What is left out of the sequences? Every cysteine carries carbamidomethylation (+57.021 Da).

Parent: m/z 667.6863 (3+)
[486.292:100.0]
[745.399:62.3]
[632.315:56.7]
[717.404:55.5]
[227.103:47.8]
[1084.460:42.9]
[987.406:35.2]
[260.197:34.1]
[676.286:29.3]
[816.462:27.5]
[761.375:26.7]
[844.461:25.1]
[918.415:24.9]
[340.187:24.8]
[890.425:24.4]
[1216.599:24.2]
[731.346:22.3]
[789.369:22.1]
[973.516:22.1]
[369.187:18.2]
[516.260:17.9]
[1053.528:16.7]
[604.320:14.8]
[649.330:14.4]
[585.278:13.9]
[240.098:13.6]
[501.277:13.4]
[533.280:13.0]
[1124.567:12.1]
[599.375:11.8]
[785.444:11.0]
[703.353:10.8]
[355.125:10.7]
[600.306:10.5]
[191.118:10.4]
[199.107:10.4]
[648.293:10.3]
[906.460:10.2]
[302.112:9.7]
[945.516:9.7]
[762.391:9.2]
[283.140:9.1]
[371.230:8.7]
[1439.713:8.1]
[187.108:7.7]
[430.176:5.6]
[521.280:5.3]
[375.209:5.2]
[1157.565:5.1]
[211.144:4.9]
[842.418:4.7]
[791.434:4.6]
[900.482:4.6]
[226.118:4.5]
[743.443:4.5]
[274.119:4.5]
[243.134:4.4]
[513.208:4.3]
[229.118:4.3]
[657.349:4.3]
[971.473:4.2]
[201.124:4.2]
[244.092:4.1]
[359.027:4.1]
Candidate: AFREQIVEQDWLPEIK
Chance of being right: 0.99
Modifications: none; Formula: C92H141N23O27; Precursor mass error: +0.2 ppm; Explained intensity: 44%; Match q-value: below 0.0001; Taxon: Leishmania mexicana
Peak assignments:
ion	m/z
y_2	260.197
y_4	486.292
y_5	599.375
y_6	785.444
y_7	900.482
y_9	1157.565
b_3	375.209
b_5	632.315
b_6	745.399
b_7	844.461
b_8	973.516
b_10	1216.599
y_3-H2O	371.230
a_2	191.118
a_5	604.320
a_6	717.404
a_8	945.516
int. LPE	340.187

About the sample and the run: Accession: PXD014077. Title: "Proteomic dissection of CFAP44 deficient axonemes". Organism(s): Leishmania mexicana MHOM/GT/2001/U1103. The sample: strain: MHOM/GT/2001/U1103 Cas9 T7; material: flagellar skeletons (axonemes) of promastigotes; genotype: parental (Cas9 T7); extract: detergent- and salt-insoluble flagellar skeleton fraction. Protease used: trypsin. Fragmentation was carried out by HCD, with Q Exactive as the instrument.